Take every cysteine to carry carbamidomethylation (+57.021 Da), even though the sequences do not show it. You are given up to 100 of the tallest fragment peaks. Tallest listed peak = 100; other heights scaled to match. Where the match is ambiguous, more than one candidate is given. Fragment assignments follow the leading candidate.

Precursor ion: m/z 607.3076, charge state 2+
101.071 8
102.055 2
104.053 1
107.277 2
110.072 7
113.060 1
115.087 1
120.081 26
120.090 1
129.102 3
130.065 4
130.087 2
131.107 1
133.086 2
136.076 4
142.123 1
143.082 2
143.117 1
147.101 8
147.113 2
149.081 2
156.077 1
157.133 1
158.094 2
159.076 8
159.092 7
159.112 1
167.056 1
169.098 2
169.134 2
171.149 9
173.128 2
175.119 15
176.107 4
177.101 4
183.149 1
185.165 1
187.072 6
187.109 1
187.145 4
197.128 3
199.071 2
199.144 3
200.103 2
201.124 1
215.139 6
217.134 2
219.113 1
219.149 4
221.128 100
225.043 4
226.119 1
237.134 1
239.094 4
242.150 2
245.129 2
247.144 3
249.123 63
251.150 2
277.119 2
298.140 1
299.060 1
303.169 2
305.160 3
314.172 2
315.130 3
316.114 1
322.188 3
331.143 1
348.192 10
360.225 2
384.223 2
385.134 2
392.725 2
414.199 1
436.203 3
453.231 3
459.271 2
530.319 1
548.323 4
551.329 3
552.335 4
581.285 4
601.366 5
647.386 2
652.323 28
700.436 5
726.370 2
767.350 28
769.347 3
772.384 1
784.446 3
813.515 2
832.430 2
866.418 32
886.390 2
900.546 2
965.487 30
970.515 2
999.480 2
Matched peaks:
221.128 a2+
249.123 b2+
866.418 y7+
965.487 y8+
652.323 y5+
767.350 y6+
120.081 F immonium
175.119 y1+
348.192 b3+
171.149 internal VV-CO
101.071 Q immonium
159.076 internal DA-CO
187.072 internal DA
219.149 internal FV-CO
581.285 y4+
199.144 internal VV
322.188 y2+
436.203 y3-NH3+
315.130 internal DAQ
453.231 y3+
305.160 y2-NH3+
247.144 internal FV
158.094 y1-NH3+
314.172 internal VVD
200.103 internal AQ
104.053 M immonium
414.199 internal VDAQ
331.143 internal AQM
Peptide matches:
  TFVVDAQMFR | 0.99
Modified residues: none
Elemental formula: C55H84N14O15S
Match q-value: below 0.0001
Order not shown by the fragments: T1-F2

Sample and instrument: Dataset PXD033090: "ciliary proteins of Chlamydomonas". This sample is of Chlamydomonas reinhardtii origin. Experimental condition: strain: 21gr (CC-1690, mt+); genotype: wild type; material: cilia. Cleavage enzyme: trypsin. The spectra come from Q Exactive HF, and fragmentation was by HCD.